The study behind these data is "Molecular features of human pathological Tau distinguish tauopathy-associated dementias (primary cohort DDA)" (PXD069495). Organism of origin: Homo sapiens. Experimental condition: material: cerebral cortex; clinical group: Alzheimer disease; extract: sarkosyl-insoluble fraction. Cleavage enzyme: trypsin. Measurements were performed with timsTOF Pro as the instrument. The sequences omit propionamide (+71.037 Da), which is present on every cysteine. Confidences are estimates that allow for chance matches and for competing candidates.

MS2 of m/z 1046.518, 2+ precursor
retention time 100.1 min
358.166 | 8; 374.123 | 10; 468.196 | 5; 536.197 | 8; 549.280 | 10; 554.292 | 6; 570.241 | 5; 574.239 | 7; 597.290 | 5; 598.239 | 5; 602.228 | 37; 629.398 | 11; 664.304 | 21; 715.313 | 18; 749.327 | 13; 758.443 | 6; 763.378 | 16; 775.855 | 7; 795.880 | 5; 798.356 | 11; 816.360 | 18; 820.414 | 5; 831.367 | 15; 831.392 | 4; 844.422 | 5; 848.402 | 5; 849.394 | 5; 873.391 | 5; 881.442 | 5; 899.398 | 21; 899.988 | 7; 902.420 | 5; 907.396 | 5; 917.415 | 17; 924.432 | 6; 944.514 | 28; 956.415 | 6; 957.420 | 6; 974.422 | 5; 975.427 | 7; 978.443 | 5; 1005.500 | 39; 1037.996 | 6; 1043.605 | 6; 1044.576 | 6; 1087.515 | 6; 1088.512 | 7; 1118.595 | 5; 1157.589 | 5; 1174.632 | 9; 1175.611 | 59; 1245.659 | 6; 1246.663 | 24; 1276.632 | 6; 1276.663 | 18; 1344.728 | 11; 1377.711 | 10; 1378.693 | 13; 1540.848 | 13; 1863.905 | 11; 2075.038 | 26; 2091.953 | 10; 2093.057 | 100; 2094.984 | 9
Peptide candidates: {"DIEDELTTGLELVDSCIR": 0.99}
Backbone bonds with an ion: 11 of 17; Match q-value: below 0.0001; Neutral mass: 2091.021 Da; Stretches of unproven order: D1-I2, D4-E5, E11-L12, S15-R18
Assignments: b3 358.166, internal-EDE 374.123, y4 549.280, a5 574.239, b5 602.228, y5 664.304, b6 715.313, y6 763.378, b7-H2O 798.356, b7 816.360, b8-H2O 899.398, b8 917.415, b9-H2O 956.415, b9-H2O iso1 957.420, b9 974.422, y8 1005.500, precursor-NH3(2+) 1037.996, b10 1087.515, b10 iso1 1088.512, y9 1118.595, y10-H2O 1157.589, y10 1175.611, y11 1276.663, y12 1377.711, y16 1863.905